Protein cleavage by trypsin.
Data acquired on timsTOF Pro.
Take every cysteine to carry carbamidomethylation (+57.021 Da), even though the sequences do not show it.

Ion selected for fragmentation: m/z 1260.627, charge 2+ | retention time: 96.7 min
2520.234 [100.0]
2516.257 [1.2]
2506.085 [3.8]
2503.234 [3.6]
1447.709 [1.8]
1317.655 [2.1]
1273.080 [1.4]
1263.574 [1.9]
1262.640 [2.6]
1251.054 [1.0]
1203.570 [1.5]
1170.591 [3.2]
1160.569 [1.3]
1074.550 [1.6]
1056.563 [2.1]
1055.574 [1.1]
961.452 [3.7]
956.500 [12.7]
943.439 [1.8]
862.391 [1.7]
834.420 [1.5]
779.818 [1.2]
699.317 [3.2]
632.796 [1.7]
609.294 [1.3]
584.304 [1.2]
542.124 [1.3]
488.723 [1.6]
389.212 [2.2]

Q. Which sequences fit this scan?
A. EAGINVDYVLEFDVPDELIVDR
Estimated confidence: secure

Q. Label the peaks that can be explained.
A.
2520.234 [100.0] p
2516.257 [1.2] none
2506.085 [3.8] none
2503.234 [3.6] none
1447.709 [1.8] none
1317.655 [2.1] y11
1273.080 [1.4] none
1263.574 [1.9] none
1262.640 [2.6] none
1251.054 [1.0] none
1203.570 [1.5] b11
1170.591 [3.2] y10
1160.569 [1.3] y20²⁺
1074.550 [1.6] b10
1056.563 [2.1] none
1055.574 [1.1] y9
961.452 [3.7] b9
956.500 [12.7] y8
943.439 [1.8] b9-H2O
862.391 [1.7] b8
834.420 [1.5] none
779.818 [1.2] none
699.317 [3.2] b7
632.796 [1.7] none
609.294 [1.3] none
584.304 [1.2] b6
542.124 [1.3] none
488.723 [1.6] none
389.212 [2.2] y3

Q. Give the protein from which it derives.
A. Adenylate kinase (adk, P69442), residues 98 to 119.

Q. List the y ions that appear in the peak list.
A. y3, y8, y9, y10, y11 and y20.

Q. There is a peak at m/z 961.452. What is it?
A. That peak, m/z 961.452, is b9: the first 9 residues (EAGINVDYV), charge 1+.